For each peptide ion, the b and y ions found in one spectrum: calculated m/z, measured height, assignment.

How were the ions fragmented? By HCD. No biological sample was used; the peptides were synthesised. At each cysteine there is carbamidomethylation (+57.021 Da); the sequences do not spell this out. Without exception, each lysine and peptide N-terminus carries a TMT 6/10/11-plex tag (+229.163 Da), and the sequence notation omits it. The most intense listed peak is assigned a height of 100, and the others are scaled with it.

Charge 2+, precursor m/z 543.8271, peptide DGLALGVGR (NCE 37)
175.119 ... 47 y1
232.140 ... 9 y2
331.209 ... 4 y3
345.197 ... 48 b1
388.230 ... 14 y4
402.219 ... 15 b2
501.314 ... 11 y5
515.303 ... 37 b3
572.352 ... 17 y6
586.340 ... 77 b4
685.436 ... 9 y7
699.424 ... 32 b5
742.457 ... 100 y8
756.445 ... 91 b6
855.514 ... 20 b7
912.535 ... 19 b8

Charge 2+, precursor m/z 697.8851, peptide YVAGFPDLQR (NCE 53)
175.119 ... 95 y1
303.178 ... 10 y2
393.234 ... 100 b1
416.262 ... 52 y3
492.302 ... 47 b2
531.289 ... 2 y4
563.339 ... 35 b3
620.361 ... 46 b4
628.341 ... 4 y5
767.429 ... 5 b5
832.431 ... 2 y7
903.468 ... 2 y8
979.509 ... 2 b7
1002.537 ... 1 y9

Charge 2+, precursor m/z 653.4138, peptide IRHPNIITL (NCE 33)
132.102 ... 1 y1
233.150 ... 12 y2
343.254 ... 2 b1
346.234 ... 1 y3
367.237 ... 1 b4^2+
424.259 ... 34 b5^2+
480.801 ... 77 b6^2+
499.355 ... 6 b2
537.343 ... 100 b7^2+
587.867 ... 44 b8^2+
636.414 ... 9 b3
670.413 ... 3 y6
807.472 ... 1 y7
847.510 ... 2 b5
960.594 ... 3 b6
963.573 ... 2 y8
1073.678 ... 4 b7

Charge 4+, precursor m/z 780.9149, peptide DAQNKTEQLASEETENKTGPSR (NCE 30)
175.119 ... 39 y1
262.151 ... 3 y2
345.197 ... 53 b1
359.204 ... 8 y3
416.225 ... 34 y4
437.769 ... 8 y6^2+
494.790 ... 71 y7^2+
508.300 ... 45 b5^2+
517.273 ... 16 y5
544.293 ... 13 b3
558.824 ... 26 b6^2+
559.312 ... 16 y8^2+
609.836 ... 68 y9^2+
623.346 ... 79 b7^2+
658.336 ... 8 b4
674.357 ... 42 y10^2+
687.375 ... 100 b8^2+
738.878 ... 13 y11^2+
743.917 ... 55 b9^2+
779.435 ... 47 b10^2+
782.394 ... 34 y12^2+
817.913 ... 47 y13^2+
821.775 ... 13 y18^3+
822.951 ... 18 b11^2+
859.789 ... 11 y19^3+
868.796 ... 21 b17^3+
874.455 ... 24 y14^2+
887.473 ... 21 b12^2+
902.475 ... 21 y20^3+
921.485 ... 13 b19^3+
926.154 ... 29 y21^3+
938.484 ... 26 y15^2+
951.994 ... 26 b13^2+
982.847 ... 53 b21^3+
1002.518 ... 5 b14^2+
1003.005 ... 16 y16^2+
1053.529 ... 13 y17^2+
1067.039 ... 11 b15^2+
1218.664 ... 5 y9
1563.781 ... 5 y12

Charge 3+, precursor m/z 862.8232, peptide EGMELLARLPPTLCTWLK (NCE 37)
359.213 ... 44 b1
376.276 ... 100 y1
416.234 ... 17 b2
489.360 ... 56 y2
547.275 ... 17 b3
565.315 ... 95 b8^2+
621.858 ... 23 b9^2+
624.355 ... 7 y8^2+
670.384 ... 6 b10^2+
672.881 ... 58 y9^2+
675.439 ... 37 y3
676.317 ... 52 b4
769.434 ... 8 b12^2+
776.487 ... 24 y4
789.401 ... 60 b5
807.474 ... 8 y11^2+
825.976 ... 8 b13^2+
899.534 ... 11 y13^2+
902.485 ... 30 b6
905.991 ... 14 b14^2+
936.517 ... 22 y5
956.076 ... 15 y14^2+
973.523 ... 16 b7
1020.597 ... 7 y15^2+
1049.602 ... 20 y6
1086.118 ... 6 y16^2+
1106.097 ... 14 b17^2+
1114.628 ... 24 y17^2+
1129.624 ... 8 b8
1150.649 ... 5 y7
1242.708 ... 10 b9
1247.702 ... 14 y8
1344.755 ... 35 y9

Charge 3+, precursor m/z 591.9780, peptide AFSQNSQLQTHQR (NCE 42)
175.119 ... 43 y1
220.622 ... 11 y3^2+
271.146 ... 4 y4^2+
301.207 ... 55 b1
303.178 ... 42 y2
391.717 ... 3 y6^2+
440.236 ... 39 y3
448.276 ... 100 b2
535.308 ... 93 b3
541.284 ... 73 y4
663.366 ... 95 b4
669.343 ... 78 y5
777.409 ... 40 b5
782.427 ... 64 y6
864.441 ... 20 b6
910.485 ... 17 y7
992.500 ... 13 b7
997.517 ... 15 y8
1111.560 ... 5 y9

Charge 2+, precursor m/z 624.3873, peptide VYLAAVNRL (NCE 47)
132.102 ... 2 y1
288.203 ... 15 y2
329.239 ... 100 b1
402.246 ... 16 y3
460.272 ... 2 y8^2+
492.302 ... 88 b2
501.314 ... 5 y4
572.352 ... 8 y5
605.386 ... 82 b3
643.389 ... 23 y6
676.423 ... 95 b4
747.460 ... 46 b5
756.473 ... 7 y7
846.529 ... 4 b6
919.536 ... 11 y8

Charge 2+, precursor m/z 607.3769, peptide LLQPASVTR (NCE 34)
175.119 ... 59 y1
276.167 ... 6 y2
343.254 ... 77 b1
375.235 ... 3 y3
456.338 ... 51 b2
462.267 ... 5 y4
533.304 ... 3 y5
584.397 ... 100 b3
630.357 ... 72 y6
681.450 ... 2 b4
752.487 ... 14 b5
758.416 ... 29 y7
839.519 ... 19 b6
871.500 ... 51 y8
938.587 ... 10 b7
1039.635 ... 9 b8

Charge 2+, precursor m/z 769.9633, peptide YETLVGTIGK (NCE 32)
376.276 ... 22 y1
393.234 ... 31 b1
433.297 ... 52 y2
522.276 ... 43 b2
546.381 ... 21 y3
623.324 ... 38 b3
647.429 ... 17 y4
704.450 ... 100 y5
736.408 ... 66 b4
803.519 ... 49 y6
835.476 ... 64 b5
892.498 ... 17 b6
916.603 ... 21 y7
993.545 ... 20 b7
1017.651 ... 29 y8
1106.630 ... 12 b8
1146.693 ... 22 y9
1163.651 ... 7 b9

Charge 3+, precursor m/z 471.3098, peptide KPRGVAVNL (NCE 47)
132.102 ... 43 y1
246.145 ... 9 y2
294.218 ... 34 b1^2+
342.744 ... 5 b2^2+
420.795 ... 33 b3^2+
449.305 ... 41 b4^2+
498.840 ... 100 b5^2+
534.358 ... 77 b6^2+
583.892 ... 9 b7^2+
587.428 ... 43 b1
640.914 ... 3 b8^2+
1067.709 ... 3 b6